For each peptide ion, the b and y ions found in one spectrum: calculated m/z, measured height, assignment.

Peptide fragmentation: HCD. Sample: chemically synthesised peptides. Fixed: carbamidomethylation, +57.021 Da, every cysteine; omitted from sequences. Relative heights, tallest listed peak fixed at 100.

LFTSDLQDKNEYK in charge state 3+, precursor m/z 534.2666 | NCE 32
147.113 | 22 (y1) / 261.160 | 16 (b2) / 310.176 | 32 (y2) / 439.219 | 3 (y3) / 519.267 | 21 (y8^2+) / 553.262 | 9 (y4) / 564.266 | 2 (b5) / 576.780 | 18 (y9^2+) / 620.296 | 40 (y10^2+) / 670.820 | 100 (y11^2+)
681.357 | 13 (y5) / 744.354 | 39 (y12^2+) / 796.384 | 26 (y6) / 924.442 | 20 (y7) / 1037.526 | 8 (y8) / 1152.553 | 11 (y9) / 1239.585 | 9 (y10)

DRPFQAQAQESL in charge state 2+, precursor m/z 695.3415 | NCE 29
132.102 | 42 (y1) / 219.134 | 100 (y2) / 272.135 | 50 (b2) / 348.177 | 19 (y3) / 358.180 | 20 (b6^2+) / 369.188 | 2 (b3) / 422.209 | 35 (b7^2+) / 457.728 | 54 (b8^2+) / 476.235 | 10 (y4) / 516.257 | 20 (b4)
521.757 | 26 (b9^2+) / 547.272 | 7 (y5) / 586.278 | 47 (b10^2+) / 629.794 | 10 (b11^2+) / 644.315 | 56 (b5) / 675.331 | 3 (y6) / 715.352 | 41 (b6) / 746.368 | 2 (y7) / 843.411 | 93 (b7) / 914.448 | 66 (b8)
1042.506 | 64 (b9) / 1118.548 | 5 (y10) / 1171.549 | 43 (b10) / 1258.581 | 4 (b11)

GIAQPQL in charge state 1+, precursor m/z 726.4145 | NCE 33
171.113 | 14 (b2) / 242.150 | 18 (b3) / 260.160 | 14 (y2) / 357.213 | 100 (y3) / 370.208 | 3 (b4) / 467.261 | 8 (b5) / 485.272 | 1 (y4) / 595.320 | 1 (b6)

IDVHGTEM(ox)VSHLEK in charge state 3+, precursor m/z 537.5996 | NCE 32
147.113 | 43 (y1) / 229.118 | 66 (b2) / 263.653 | 8 (y4^2+) / 276.155 | 25 (y2) / 307.169 | 16 (y5^2+) / 328.187 | 4 (b3) / 356.703 | 7 (y6^2+) / 376.682 | 9 (b7^2+) / 389.239 | 35 (y3) / 430.221 | 13 (y7^2+)
450.200 | 22 (b8^2+) / 465.246 | 22 (b4) / 494.742 | 6 (y8^2+) / 522.267 | 7 (b5) / 526.298 | 40 (y4) / 543.250 | 3 (b10^2+) / 545.266 | 6 (y9^2+) / 573.777 | 43 (y10^2+) / 611.780 | 17 (b11^2+) / 613.330 | 100 (y5)
623.315 | 10 (b6) / 642.306 | 95 (y11^2+) / 668.322 | 8 (b12^2+) / 691.840 | 34 (y12^2+) / 712.399 | 46 (y6) / 732.843 | 14 (b13^2+) / 749.354 | 65 (y13^2+) / 752.357 | 31 (b7) / 859.434 | 11 (y7) / 899.393 | 23 (b8)
988.477 | 5 (y8) / 998.461 | 5 (b9) / 1085.493 | 4 (b10) / 1089.525 | 3 (y9) / 1146.546 | 19 (y10) / 1222.552 | 2 (b11)

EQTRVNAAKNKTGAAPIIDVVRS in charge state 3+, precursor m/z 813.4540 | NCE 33
258.108 | 2 (b2) / 262.151 | 2 (y2) / 361.219 | 3 (y3) / 449.771 | 5 (y8^2+) / 460.288 | 25 (y4) / 515.257 | 4 (b4) / 556.794 | 16 (b10^2+) / 575.315 | 6 (y5) / 614.326 | 2 (b5) / 620.841 | 23 (b11^2+)
663.891 | 10 (y13^2+) / 671.365 | 20 (b12^2+) / 688.399 | 8 (y6) / 699.876 | 8 (b13^2+) / 720.912 | 6 (y14^2+) / 728.369 | 5 (b6) / 735.395 | 16 (b14^2+) / 770.913 | 47 (b15^2+) / 799.406 | 11 (b7) / 801.483 | 7 (y7)
819.440 | 3 (b16^2+) / 870.443 | 28 (b8) / 875.982 | 2 (b17^2+) / 898.536 | 100 (y8) / 969.573 | 30 (y9) / 990.037 | 5 (b19^2+) / 998.538 | 33 (b9) / 1040.610 | 15 (y10) / 1097.631 | 60 (y11) / 1112.581 | 15 (b10)
1198.679 | 58 (y12) / 1240.676 | 3 (b11) / 1326.774 | 7 (y13) / 1440.817 | 3 (y14)

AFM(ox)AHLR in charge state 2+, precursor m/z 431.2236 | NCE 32
175.119 | 27 (y1) / 219.113 | 27 (b2) / 248.653 | 6 (y4^2+) / 288.203 | 21 (y2) / 322.171 | 20 (y5^2+) / 366.148 | 8 (b3) / 395.705 | 25 (y6^2+) / 425.262 | 35 (y3) / 496.299 | 100 (y4) / 574.244 | 1 (b5)
643.334 | 51 (y5) / 790.403 | 4 (y6)

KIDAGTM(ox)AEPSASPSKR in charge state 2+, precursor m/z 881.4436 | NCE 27
175.119 | 20 (y1) / 357.213 | 40 (b3) / 487.299 | 20 (y4) / 703.341 | 20 (y14^2+) / 760.854 | 60 (y15^2+) / 817.396 | 20 (y16^2+) / 829.453 | 100 (y8) / 933.435 | 60 (b9) / 1029.532 | 20 (y10)